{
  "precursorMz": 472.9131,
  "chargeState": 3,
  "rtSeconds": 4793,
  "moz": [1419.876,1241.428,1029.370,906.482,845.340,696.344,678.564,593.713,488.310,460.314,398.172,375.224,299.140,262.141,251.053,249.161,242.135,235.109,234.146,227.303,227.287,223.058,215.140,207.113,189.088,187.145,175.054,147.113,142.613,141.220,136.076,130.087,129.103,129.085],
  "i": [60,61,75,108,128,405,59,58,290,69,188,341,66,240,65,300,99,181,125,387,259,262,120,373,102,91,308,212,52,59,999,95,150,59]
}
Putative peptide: AYYITDTTILDK - near certain, 99%
Mods: none; Formula: C65H101N13O22; Monoisotopic mass: 1415.7184 Da; Mass error: -0.7 ppm; Matched intensity: 53%; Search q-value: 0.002; Precursor neutral mass: 1415.717 Da; Order not shown by the fragments: A1-Y2, T5-T8
Peak labels: Imm-Y at 136.076, a2 at 207.113, y3 at 375.224, y4 at 488.310, y2 at 262.141, y1 at 147.113, b3 at 398.172, b2 at 235.109, y1-H2O at 129.103, internal IT at 215.140, y8 at 906.482, y1-NH3 at 130.087, internal IT-CO at 187.145

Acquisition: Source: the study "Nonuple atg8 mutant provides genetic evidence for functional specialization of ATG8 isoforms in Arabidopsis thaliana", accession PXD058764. Organism(s): Arabidopsis thaliana. The sample: strain: Col-0; material: seedlings, 7-day-old; extract: streptavidin pull-down of biotinylated proteins, on-bead trypsin digest. Peptides were generated by digestion with trypsin. The spectra come from Orbitrap Exploris 480, and fragmentation was by HCD.